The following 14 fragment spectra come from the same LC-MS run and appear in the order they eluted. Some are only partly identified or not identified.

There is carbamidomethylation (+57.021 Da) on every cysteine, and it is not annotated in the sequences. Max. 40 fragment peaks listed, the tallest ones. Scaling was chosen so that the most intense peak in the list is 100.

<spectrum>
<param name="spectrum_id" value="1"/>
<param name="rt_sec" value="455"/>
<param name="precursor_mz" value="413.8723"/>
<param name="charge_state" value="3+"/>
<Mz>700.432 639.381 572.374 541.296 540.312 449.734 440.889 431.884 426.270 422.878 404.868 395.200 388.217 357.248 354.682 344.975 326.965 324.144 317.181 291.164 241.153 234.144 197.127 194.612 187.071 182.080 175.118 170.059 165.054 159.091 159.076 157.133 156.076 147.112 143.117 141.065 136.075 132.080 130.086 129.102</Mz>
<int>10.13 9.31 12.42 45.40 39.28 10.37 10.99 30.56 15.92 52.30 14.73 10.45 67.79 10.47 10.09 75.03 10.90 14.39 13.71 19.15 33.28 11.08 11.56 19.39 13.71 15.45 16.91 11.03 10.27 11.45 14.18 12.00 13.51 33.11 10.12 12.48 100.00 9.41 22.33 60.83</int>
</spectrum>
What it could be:
* WHQQRDPGSK isolated at M+1	99%
Modifications: none
Matched intensity: 28%
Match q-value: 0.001
Fragment matches: y1-H2O+ at 129.102 | y1-NH3+ at 130.086 | y1+ at 147.112 | immonium W at 159.091 | y4++ at 194.612 | y2+ at 234.144 | y3+ at 291.164 | b2+ at 324.144 | y4+ at 388.217

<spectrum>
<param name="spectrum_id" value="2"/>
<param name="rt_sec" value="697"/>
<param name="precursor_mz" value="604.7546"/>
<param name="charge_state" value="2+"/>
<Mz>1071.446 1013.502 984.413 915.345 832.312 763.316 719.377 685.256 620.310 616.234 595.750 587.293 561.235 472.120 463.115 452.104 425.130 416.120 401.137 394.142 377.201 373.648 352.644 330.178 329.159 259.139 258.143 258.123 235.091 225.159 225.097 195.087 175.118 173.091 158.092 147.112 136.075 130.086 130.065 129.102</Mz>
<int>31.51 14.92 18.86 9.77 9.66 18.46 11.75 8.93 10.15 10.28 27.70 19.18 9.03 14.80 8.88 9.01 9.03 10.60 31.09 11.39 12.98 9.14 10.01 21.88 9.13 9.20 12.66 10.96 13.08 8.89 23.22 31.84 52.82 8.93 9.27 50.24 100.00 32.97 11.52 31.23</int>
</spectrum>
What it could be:
* HSDEFSETEK	99%
Modifications: none
Matched intensity: 37%
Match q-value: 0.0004
From protein: Caveolae-associated protein 4 (Cavin4, A2AMM0)
Location: 308-317
Fragment matches: y1-H2O+ at 129.102 | y1-NH3+ at 130.086 | y1+ at 147.112 | b2+ at 225.097 | y2-H2O+ at 258.143 | y3+ at 377.201 | precursor-H2O++ at 595.750 | b5+ at 616.234 | b6-H2O+ at 685.256 | b7+ at 832.312 | b8-H2O+ at 915.345 | y8+ at 984.413 | y9+ at 1071.446

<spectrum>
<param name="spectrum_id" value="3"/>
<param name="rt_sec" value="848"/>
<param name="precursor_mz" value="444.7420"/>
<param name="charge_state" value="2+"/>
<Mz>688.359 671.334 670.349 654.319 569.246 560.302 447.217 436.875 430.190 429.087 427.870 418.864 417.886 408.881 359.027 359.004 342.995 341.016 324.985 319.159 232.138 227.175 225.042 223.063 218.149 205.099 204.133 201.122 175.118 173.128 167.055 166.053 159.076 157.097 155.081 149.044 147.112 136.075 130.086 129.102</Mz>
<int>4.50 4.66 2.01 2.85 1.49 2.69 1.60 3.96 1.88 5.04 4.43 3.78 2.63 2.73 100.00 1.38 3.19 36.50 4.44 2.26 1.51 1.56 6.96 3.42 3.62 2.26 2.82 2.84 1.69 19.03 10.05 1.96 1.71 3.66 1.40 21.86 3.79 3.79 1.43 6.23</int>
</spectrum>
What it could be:
* TVQIQDGK	98%
Modifications: none
Matched intensity: 19%
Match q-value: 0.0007
From protein: Myomesin 2 (Myom2, Q14BI5)
Location: 1089-1096
Fragment matches: y1-H2O+ at 129.102 | y1-NH3+ at 130.086 | y1+ at 147.112 | a2+ at 173.128 | b2+ at 201.122 | y2+ at 204.133 | y3+ at 319.159 | y4-NH3+ at 430.190 | y4+ at 447.217 | y5+ at 560.302 | y6-H2O+ at 670.349 | y6-NH3+ at 671.334 | y6+ at 688.359

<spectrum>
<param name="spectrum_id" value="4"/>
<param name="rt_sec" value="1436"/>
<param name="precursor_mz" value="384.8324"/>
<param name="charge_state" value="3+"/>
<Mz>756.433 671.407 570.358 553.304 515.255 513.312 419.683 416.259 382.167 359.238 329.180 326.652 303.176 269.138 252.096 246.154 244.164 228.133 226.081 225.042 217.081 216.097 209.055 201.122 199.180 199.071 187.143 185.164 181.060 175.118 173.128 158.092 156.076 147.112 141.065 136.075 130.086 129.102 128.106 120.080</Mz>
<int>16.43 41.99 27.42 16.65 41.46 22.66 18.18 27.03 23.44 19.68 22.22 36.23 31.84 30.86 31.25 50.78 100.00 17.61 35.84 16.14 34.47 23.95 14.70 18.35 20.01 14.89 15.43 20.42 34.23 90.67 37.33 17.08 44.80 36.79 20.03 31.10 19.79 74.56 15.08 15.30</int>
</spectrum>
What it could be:
* ENAGEDPGLAR and an aluminium ion in place of three protons (+23.958 Da), position not fixed by the fragments	90%
From protein: Dermcidin (DCD, P81605)
Location: 43-53
Fragment matches: y1-NH3+ at 158.092 | y1+ at 175.118 | a2+ at 216.097 | b2-H2O+ at 226.081 | y2+ at 246.154 | y6++ at 326.652 | y3+ at 359.238 | y7-H2O++ at 382.167 | y4+ at 416.259 | y8++ at 419.683 | y5+ at 513.312

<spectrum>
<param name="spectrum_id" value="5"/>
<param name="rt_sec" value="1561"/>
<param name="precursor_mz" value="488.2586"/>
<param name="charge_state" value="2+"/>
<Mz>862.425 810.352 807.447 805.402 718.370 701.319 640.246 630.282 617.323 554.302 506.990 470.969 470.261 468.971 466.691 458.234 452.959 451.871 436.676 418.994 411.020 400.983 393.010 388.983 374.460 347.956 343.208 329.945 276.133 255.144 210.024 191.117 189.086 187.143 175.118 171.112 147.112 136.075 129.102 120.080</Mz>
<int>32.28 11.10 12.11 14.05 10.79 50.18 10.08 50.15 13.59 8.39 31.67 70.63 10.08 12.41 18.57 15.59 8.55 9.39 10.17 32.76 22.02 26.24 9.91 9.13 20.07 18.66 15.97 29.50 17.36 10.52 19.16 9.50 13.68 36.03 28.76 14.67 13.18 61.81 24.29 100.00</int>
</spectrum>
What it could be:
* LGSTEEAIR	90%
Modifications: none
Matched intensity: 12%
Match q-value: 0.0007
From protein: Caveolae-associated protein 2 (Cavin2, Q63918)
Location: 40-48
Fragment matches: b2+ at 171.112 | y1+ at 175.118 | y5+ at 617.323 | y6+ at 718.370 | y7+ at 805.402 | y8+ at 862.425

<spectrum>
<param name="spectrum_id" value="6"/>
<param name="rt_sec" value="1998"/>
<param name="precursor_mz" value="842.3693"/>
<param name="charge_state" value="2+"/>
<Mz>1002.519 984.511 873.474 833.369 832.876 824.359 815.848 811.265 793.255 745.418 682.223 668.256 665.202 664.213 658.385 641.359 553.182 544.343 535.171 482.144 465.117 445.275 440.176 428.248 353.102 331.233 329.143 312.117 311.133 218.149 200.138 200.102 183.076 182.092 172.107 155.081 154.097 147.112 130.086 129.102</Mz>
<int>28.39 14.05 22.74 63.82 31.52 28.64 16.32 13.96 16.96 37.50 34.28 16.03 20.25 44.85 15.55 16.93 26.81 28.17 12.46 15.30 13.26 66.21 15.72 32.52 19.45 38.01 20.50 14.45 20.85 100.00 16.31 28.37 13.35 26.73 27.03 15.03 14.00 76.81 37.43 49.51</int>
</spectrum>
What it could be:
* QAEEAEEQSNVNLAK plus an aluminium ion in place of three protons (+23.958 Da), site not determined	90%
Fragment matches: y1-H2O+ at 129.102 | y1-NH3+ at 130.086 | y1+ at 147.112 | a2+ at 172.107 | b2-H2O+ at 182.092 | b2-NH3+ at 183.076 | b2+ at 200.102 | y2-H2O+ at 200.138 | y2+ at 218.149 | b3-H2O+ at 311.133 | b3-NH3+ at 312.117 | b3+ at 329.143 | y3+ at 331.233 | y4-NH3+ at 428.248 | y4+ at 445.275 | b4-NH3+ at 465.117 | b4+ at 482.144 | b5-H2O+ at 535.171 | y5+ at 544.343 | b5+ at 553.182 | y6-NH3+ at 641.359 | y6+ at 658.385 | b6-H2O+ at 664.213 | b6-NH3+ at 665.202 | b6+ at 682.223 | y7+ at 745.418 | b7-H2O+ at 793.255 | b7+ at 811.265 | precursor-H2O++ at 833.369 | y8+ at 873.474 | y9-H2O+ at 984.511 | y9+ at 1002.519

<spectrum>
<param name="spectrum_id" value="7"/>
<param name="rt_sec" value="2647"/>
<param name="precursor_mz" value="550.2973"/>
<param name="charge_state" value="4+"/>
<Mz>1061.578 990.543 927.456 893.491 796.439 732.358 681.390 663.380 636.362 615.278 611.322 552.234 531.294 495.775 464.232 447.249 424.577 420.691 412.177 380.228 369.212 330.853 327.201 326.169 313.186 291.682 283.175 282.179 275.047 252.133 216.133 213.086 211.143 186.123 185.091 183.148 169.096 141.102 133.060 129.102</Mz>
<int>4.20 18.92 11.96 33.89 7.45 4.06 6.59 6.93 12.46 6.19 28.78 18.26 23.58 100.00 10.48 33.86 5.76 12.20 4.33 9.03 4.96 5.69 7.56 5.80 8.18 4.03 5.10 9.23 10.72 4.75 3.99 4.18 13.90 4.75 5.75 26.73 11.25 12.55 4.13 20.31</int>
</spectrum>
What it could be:
* PSKPTVAMDPIAPPGKPQNPR	90%
Modifications: none
Matched intensity: 85%
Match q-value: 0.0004
From protein: Titin (Ttn, A2ASS6)
Location: 31809-31829
Fragment matches: int(AP-CO) at 141.102 | int(AP) at 169.096 | int(PI-CO) at 183.148 | b2+ at 185.091 | int(GK) at 186.123 | int(PI) at 211.143 | int(DP) at 213.086 | int(SK) at 216.133 | int(PPG) at 252.133 | int(PIA) at 282.179 | int(PGK) at 283.175 | b3+ at 313.186 | int(DPI) at 326.169 | int(KPT) at 327.201 | y9+++ at 330.853 | int(PTVA) at 369.212 | int(PPGK) at 380.228 | y12+++ at 424.577 | y8++ at 447.249 | b9++ at 464.232 | y9++ at 495.775 | y10++ at 531.294 | y5+ at 611.322 | int(PTVAMD) at 615.278 | y12++ at 636.362 | b7-H2O+ at 663.380 | b7+ at 681.390 | y7+ at 796.439 | y8+ at 893.491 | b9+ at 927.456 | y9+ at 990.543 | y10+ at 1061.578

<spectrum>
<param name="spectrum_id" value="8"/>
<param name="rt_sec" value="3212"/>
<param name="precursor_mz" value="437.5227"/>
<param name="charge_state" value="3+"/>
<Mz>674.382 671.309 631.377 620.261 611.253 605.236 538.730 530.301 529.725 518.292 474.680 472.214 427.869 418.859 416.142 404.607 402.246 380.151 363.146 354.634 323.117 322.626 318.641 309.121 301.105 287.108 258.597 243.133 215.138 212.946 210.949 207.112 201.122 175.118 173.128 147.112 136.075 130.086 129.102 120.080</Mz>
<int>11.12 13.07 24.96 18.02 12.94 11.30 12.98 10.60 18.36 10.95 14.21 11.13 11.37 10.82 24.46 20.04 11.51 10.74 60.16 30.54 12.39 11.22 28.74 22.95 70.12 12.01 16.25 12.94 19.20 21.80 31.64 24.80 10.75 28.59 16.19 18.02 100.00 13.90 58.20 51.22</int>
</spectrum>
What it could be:
* AYDLQSDAVYK with a calcium ion in place of two protons (+37.947 Da); the site is not settled	30%
* other	70%
Fragment matches: y1-H2O+ at 129.102 | y1-NH3+ at 130.086 | immonium Y at 136.075 | y1+ at 147.112 | a2+ at 207.112 | y8-H2O++ at 472.214 | y9-H2O++ at 529.725 | y9++ at 538.730 | y10-H2O++ at 611.253 | y10++ at 620.261

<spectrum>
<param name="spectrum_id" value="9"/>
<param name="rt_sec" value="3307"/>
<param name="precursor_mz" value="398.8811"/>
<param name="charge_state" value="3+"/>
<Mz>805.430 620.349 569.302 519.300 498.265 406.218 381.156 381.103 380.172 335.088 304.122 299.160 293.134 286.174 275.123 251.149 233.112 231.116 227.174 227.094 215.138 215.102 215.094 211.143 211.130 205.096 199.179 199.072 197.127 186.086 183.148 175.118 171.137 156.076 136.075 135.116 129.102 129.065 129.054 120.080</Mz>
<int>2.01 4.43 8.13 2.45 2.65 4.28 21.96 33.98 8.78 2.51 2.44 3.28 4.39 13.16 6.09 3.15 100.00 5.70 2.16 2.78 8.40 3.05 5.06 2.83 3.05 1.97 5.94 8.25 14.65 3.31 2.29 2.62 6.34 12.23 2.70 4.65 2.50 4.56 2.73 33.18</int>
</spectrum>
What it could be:
* EIFGQTIIHH	95%
Modifications: none
Matched intensity: 21%
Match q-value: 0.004
From protein: Electrogenic aspartate/glutamate antiporter SLC25A12, mitochondrial (Slc25a12, Q8BH59)
Location: 113-122
Fragment matches: immonium F at 120.080 | y1+ at 156.076 | a2+ at 215.138 | y2-H2O+ at 275.123 | y2+ at 293.134 | y3+ at 406.218 | y4+ at 519.300 | y5+ at 620.349 | y7+ at 805.430

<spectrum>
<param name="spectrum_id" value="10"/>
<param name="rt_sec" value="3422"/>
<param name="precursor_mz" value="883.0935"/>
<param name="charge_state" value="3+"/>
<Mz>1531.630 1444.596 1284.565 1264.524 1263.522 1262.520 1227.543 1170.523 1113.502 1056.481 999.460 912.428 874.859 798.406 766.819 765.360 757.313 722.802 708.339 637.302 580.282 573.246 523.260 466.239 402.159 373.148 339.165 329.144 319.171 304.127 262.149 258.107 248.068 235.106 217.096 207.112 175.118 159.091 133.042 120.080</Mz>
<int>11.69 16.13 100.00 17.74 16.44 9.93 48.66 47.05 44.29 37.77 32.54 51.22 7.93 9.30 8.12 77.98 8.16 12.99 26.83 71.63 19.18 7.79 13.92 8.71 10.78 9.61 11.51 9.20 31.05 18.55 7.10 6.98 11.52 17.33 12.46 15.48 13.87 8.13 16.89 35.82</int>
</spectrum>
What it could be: not identified

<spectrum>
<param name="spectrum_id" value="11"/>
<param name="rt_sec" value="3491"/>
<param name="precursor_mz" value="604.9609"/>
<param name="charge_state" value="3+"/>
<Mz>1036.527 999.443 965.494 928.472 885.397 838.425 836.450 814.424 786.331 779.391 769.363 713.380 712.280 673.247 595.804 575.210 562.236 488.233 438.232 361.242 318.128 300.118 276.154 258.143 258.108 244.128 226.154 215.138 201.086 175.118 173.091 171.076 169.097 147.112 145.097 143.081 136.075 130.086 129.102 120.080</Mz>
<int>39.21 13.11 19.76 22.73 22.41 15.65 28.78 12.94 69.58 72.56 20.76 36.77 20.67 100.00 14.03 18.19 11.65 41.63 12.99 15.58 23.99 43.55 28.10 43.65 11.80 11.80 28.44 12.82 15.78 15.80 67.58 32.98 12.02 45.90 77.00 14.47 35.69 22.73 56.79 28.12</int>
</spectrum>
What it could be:
* M[+15.9949]LDAED[-18.0106]IVNTPKPDEK	40%
* M[+15.9949]LD[-18.0106]AEDIVNTPKPDEK	40%
* M[+15.9949]LDAE[-18.0106]DIVNTPKPDEK	10%
These differ only in where the modification sits.
From protein: Alpha-actinin-3 (Actn3, O88990)
Location: 234-249
Fragment matches for the leading candidate: y1-H2O+ at 129.102 | y1-NH3+ at 130.086 | y1+ at 147.112 | y2-H2O+ at 258.143 | y2+ at 276.154 | int(PKPD) at 438.232 | y4+ at 488.233 | b6+ at 673.247 | y6+ at 713.380 | b14++ at 769.363 | b7+ at 786.331 | y7+ at 814.424 | b8+ at 885.397 | y8+ at 928.472 | b9+ at 999.443

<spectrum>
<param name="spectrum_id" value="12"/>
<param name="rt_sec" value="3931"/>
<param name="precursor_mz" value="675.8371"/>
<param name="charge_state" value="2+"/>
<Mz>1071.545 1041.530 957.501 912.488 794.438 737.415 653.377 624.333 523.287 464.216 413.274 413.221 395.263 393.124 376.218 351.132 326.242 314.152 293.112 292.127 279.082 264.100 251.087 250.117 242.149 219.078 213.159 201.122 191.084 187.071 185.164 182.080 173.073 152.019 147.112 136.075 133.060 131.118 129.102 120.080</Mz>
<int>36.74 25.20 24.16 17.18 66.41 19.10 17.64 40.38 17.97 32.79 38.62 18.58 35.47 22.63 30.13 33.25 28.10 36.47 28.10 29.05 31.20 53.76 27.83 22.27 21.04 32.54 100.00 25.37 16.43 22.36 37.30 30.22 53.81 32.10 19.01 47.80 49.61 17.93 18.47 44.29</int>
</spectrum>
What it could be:
* FVVHGLTTGEQY	80%
* other	20%
Fragment matches: immonium F at 120.080 | immonium Y at 136.075 | y1+ at 182.080 | y2-H2O+ at 292.127 | y2-NH3+ at 293.112 | b6+ at 653.377 | b9+ at 912.488 | b10+ at 1041.530

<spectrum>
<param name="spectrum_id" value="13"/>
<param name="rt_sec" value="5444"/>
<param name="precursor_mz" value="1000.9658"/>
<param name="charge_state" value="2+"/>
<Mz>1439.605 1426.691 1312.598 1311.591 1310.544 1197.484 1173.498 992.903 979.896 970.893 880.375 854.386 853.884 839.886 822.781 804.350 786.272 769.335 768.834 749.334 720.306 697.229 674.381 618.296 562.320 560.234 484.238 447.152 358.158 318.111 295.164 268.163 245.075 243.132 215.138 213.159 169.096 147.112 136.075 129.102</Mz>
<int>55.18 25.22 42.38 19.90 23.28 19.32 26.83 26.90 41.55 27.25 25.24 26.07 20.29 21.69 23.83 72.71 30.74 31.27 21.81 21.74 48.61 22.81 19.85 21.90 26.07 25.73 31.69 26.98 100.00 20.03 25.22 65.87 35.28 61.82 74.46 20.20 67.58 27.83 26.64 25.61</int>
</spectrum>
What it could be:
* IEDMAMMTHLHEPAVLY	99%
Modifications: none
Matched intensity: 64%
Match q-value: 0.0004
Fragment matches: immonium Y at 136.075 | int(PA) at 169.096 | int(VL) at 213.159 | a2+ at 215.138 | b2+ at 243.132 | int(ED) at 245.075 | int(PAV) at 268.163 | y2+ at 295.164 | int(DMA) at 318.111 | b3+ at 358.158 | int(EDMA) at 447.152 | b5+ at 560.234 | y5+ at 562.320 | b12++ at 720.306 | b13++ at 768.834 | b13++ M+1 at 769.335 | b14++ at 804.350 | b15++ at 853.884 | b15++ M+1 at 854.386 | b10+ at 1173.498 | b12+ at 1439.605

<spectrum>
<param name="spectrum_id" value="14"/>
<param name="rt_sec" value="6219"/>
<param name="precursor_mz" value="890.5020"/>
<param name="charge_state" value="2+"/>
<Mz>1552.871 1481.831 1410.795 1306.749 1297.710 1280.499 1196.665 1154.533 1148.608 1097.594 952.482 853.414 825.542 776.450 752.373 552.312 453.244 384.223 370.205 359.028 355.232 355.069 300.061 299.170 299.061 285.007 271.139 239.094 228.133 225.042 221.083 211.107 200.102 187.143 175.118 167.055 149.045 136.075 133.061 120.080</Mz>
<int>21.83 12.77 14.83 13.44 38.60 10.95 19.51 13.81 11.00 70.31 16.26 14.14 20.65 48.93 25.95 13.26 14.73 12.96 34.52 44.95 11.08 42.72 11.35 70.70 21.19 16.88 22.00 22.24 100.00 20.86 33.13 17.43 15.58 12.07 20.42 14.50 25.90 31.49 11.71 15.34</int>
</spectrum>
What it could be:
* VQAALTVPSHPYGITLL	90%
Modifications: none
Matched intensity: 53%
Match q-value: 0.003
From protein: Myomesin 2 (Myom2, Q14BI5)
Location: 704-720
Fragment matches: immonium Y at 136.075 | int(QA) at 200.102 | b2-NH3+ at 211.107 | b2+ at 228.133 | int(QAA) at 271.139 | b3+ at 299.170 | b4+ at 370.205 | int(QAAL) at 384.223 | y7+ at 776.450 | y10+ at 1097.594 | y11+ at 1196.665 | y12+ at 1297.710 | y13+ at 1410.795 | y14+ at 1481.831 | y15+ at 1552.871

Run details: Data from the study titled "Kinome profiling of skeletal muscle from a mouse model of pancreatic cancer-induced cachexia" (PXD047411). Sample organism: Mus musculus. The study examines how pancreatic cancer-induced cachexia changes the active kinome of skeletal muscle. Mice received orthotopic pancreatic cancer cells or a sham surgery. Quadriceps muscle was collected when tumour-bearing mice showed cachexia and was profiled by kinase inhibitor bead enrichment and LC-MS/MS. The sample: strain: C57BL/6J; material: quadriceps muscle; extract: multiplexed kinase inhibitor bead enrichment. The enzyme used for digestion was trypsin. For these measurements the instrument was Q Exactive HF and fragmentation was done by HCD.